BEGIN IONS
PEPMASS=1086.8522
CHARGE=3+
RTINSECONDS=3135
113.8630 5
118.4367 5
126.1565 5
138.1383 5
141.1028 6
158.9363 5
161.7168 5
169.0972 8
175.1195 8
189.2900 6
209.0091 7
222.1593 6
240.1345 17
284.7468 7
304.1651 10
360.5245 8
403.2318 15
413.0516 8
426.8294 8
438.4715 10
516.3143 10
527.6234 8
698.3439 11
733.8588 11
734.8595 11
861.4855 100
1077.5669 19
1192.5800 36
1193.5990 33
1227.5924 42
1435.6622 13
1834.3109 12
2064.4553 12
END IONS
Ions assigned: internal PA-CO (141.1028); internal PA (169.0972); y1 (175.1195); internal PAA (240.1345); y2 (304.1651); y3 (403.2318); y4 (516.3143); b12++ (698.3439); b13++ (733.8588); y7 (861.4855); y9 (1077.5669); y10 (1192.5800); b10 (1227.5924)
Proposed sequence: [+42.0106]-VC[+57.0215]IYGHLDVQPAALEDGWDSEPFTLVER
How sure: fairly high, 90%
Mass error: +0.3 ppm | Share of listed intensity explained: 62% | Source protein: Cytosolic non-specific dipeptidase (CNDP2, Q96KP4) | Location: 94-121 | Protein's organism: Homo sapiens

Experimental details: This sample is of Homo sapiens origin. How were the ions fragmented? By HCD.